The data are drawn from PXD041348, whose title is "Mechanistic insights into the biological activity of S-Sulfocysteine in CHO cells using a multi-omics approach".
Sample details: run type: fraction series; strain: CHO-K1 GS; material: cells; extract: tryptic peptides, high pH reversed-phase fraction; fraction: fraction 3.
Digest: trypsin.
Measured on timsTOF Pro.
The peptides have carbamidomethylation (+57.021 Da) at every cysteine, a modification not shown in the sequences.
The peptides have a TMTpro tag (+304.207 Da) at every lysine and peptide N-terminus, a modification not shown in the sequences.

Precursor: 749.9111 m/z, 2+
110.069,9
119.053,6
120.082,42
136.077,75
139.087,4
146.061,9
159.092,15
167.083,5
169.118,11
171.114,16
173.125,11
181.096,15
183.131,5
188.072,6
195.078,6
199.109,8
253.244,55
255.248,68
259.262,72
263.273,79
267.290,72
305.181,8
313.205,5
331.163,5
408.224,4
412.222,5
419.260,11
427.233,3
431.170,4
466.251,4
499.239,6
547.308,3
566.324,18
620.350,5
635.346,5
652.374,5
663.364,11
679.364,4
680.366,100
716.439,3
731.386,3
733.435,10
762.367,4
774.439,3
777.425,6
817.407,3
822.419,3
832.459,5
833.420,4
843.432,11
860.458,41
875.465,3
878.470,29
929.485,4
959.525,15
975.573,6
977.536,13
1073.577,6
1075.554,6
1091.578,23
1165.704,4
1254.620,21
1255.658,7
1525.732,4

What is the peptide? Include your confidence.
NFNPTVNYIL (confident, 99%)

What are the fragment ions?
120.082,F immonium
136.077,Y immonium
419.260,b1
566.324,b2
652.374,a3
680.366,b3
777.425,b4
860.458,b5-H2O
878.470,b5
959.525,b6-H2O
977.536,b6
1073.577,b7-H2O
1091.578,b7

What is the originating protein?
Translocon-associated protein subunit gamma (Ssr3, A0A3L7IIR3), residues 159 to 168; it is shared, with other genes numbering 1.